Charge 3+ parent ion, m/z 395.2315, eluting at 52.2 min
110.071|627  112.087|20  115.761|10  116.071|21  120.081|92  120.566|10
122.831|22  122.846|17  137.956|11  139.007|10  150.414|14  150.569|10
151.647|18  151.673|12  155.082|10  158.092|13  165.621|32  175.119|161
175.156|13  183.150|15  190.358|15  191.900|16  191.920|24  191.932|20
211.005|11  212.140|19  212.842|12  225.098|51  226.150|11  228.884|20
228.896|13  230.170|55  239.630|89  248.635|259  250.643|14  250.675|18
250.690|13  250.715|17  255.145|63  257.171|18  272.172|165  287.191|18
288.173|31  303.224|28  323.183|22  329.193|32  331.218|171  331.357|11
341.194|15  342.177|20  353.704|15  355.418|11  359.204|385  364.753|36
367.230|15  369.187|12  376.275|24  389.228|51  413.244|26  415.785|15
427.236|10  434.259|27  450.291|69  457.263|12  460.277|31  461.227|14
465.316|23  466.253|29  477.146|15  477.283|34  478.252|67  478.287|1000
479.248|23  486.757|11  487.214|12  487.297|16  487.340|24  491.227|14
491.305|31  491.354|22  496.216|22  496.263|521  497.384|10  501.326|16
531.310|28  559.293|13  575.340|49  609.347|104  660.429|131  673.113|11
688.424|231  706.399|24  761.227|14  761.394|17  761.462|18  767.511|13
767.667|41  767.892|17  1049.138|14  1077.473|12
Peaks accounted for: imm(H) = 110.071 | imm(R-NH3) = 112.087 | imm(F) = 120.081 | y1-NH3 = 158.092 | y1 = 175.119 | int. HS = 225.098 | whole tag = 230.170 | y4-H2O++ = 239.630 | y4++ = 248.635 | y2-NH3 = 255.145 | y2 = 272.172 | a1 = 303.224 | b1 = 331.218 | y3-H2O = 341.194 | y3-NH3 = 342.177 | y6++ = 353.704 | y3 = 359.204 | prec-H2O+++ = 389.228 | b5++ = 413.244 | y7++ = 427.236 | a2 = 450.291 | b2-H2O = 460.277 | y4-H2O = 478.252 | b2 = 478.287 | y4 = 496.263 | b3 = 575.340 | y5 = 609.347 | a4 = 660.429 | b4 = 688.424 | y6 = 706.399
ID: (+229.16)-TFPLHSPR (confidence 99%)
Calculated monoisotopic mass: 1182.6712 Da
Mass error: +1.2 ppm
Bond coverage: 7 of 7
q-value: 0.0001
Protein match: Large ribosomal subunit protein bL19 (rplS, A0A2A5L7A3)
Residues: 73-80
Residues the ladder does not order: none

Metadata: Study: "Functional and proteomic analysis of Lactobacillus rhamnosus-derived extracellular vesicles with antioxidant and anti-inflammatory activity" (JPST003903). This one is from Lacticaseibacillus rhamnosus. The sample: strain: BS-Pro-8 (KCTC 15876BP); material: bacterial vesicles (extracellular vesicles and cell-derived vesicles, pooled); method: TMT 6-plex, nano-LC C18, Orbitrap Exploris 480; tmt channels: extracellular vesicles and cell-derived vesicles. The enzyme used for digestion was trypsin. Fragmentation technique: HCD.